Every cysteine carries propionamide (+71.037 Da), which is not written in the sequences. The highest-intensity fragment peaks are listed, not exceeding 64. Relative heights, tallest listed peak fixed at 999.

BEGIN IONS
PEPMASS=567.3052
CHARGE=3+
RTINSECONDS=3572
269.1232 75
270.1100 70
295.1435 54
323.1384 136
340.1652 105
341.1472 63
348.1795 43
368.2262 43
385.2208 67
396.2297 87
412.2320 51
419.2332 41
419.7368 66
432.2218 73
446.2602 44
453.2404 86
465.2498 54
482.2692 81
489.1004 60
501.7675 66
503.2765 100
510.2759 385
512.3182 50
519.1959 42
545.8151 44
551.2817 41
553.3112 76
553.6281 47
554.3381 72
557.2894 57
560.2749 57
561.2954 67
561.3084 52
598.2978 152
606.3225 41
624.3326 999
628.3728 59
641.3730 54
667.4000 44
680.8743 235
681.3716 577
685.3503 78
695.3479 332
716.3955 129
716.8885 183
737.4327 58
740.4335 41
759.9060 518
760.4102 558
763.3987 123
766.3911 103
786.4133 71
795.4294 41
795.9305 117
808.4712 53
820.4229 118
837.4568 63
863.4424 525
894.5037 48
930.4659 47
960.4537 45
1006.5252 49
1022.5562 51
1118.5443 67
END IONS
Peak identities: nothing assigned
Putative peptide: not identified

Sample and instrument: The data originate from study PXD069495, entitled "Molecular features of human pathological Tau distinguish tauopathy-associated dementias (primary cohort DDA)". Organism(s): Homo sapiens. Sample conditions: material: cerebral cortex; clinical group: chronic traumatic encephalopathy; extract: sarkosyl-insoluble fraction. Proteins were proteolysed with trypsin. Run on timsTOF Pro.